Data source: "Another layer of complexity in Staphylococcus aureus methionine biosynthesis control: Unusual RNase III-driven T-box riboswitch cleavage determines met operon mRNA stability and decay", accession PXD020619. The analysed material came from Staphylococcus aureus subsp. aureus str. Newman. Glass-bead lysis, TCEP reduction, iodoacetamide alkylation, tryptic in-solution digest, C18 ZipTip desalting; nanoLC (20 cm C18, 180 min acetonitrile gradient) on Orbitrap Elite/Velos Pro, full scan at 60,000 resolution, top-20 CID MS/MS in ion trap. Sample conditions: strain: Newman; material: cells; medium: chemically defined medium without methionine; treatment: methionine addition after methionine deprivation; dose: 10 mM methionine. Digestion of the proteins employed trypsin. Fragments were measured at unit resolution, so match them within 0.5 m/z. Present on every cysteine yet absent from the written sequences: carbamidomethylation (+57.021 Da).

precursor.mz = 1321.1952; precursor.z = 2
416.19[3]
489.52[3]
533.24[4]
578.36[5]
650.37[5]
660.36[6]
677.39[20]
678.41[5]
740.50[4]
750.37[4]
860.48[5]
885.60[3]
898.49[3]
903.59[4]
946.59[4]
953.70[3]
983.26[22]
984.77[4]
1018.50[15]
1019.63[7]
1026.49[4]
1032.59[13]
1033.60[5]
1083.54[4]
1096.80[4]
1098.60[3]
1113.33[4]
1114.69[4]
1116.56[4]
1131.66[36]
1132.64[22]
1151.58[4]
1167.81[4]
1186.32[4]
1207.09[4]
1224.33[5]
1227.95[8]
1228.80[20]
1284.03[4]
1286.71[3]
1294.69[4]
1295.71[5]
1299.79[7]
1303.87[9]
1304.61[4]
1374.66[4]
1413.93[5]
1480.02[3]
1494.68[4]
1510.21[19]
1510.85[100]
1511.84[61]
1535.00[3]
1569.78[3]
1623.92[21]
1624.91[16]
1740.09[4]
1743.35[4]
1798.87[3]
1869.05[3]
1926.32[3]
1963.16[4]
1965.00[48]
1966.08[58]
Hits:
- VSPFFVPMLIPDMATGQVSIDLGAK[+8.0142] (very likely)
Mods: a heavy SILAC label on K25 | Formula: C115[13C]6H193N25[15N]2O34S2 | Precursor error: -1.1 ppm | Matched intensity: 71% | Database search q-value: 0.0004 | Neutral mass: 2640.376 Da | Residues the ladder does not order: V1-F5, P7-L9, D12-M13, T15-K25
Interpreted peaks: 578.36 b5 | 660.36 b6-17 | 677.39 b6 | 678.41 b6 isotope | 983.26 y19(2+) | 1018.50 b9 | 1019.63 b9 isotope | 1032.59 y20(2+) | 1096.80 y11 | 1114.69 b10-17 | 1131.66 b10 | 1132.64 b10 isotope | 1167.81 y12 | 1228.80 b11 | 1510.85 y15 | 1511.84 y15 isotope | 1623.92 y16 | 1624.91 y16 isotope | 1965.00 y19 | 1966.08 y19 isotope